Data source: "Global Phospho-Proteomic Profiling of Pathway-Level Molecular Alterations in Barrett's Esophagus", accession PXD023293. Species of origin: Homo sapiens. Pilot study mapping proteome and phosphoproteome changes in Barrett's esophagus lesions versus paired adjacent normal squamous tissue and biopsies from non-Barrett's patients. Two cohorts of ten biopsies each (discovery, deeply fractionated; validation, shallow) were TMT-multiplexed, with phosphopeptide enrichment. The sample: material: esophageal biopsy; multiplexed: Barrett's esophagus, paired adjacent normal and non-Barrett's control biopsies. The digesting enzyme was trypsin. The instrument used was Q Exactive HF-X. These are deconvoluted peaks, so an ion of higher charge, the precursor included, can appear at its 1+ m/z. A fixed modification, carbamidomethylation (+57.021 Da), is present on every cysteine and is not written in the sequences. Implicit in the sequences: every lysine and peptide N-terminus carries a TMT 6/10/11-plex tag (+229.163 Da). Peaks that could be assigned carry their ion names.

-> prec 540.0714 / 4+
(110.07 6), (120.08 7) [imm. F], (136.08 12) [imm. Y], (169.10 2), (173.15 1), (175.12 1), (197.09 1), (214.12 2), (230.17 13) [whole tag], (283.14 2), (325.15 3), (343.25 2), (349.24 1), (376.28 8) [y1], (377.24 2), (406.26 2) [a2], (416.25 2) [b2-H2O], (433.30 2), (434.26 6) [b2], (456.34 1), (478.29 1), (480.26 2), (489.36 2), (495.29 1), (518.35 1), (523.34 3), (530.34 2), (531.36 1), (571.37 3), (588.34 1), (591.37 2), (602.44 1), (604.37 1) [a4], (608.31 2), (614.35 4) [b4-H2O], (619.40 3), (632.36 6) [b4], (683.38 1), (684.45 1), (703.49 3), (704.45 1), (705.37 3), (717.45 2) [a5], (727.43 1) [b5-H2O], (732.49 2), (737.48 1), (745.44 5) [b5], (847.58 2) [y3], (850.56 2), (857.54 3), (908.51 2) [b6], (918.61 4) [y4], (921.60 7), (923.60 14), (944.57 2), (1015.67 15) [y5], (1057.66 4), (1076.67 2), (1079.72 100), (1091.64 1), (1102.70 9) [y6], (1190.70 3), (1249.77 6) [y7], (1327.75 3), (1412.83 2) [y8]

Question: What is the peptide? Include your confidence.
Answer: GFPTIYFSPANKK (almost certain)

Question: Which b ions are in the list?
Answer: b2, b4, b5 and b6.

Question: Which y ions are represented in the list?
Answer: y1, y3, y4, y5, y6, y7 and y8.

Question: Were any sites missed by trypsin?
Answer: The missed-cleavage count is 1, with no cut after K12.

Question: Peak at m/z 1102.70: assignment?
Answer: The identity of the m/z 1102.70 peak is y6: the last 6 residues (SPANKK), charge 1+.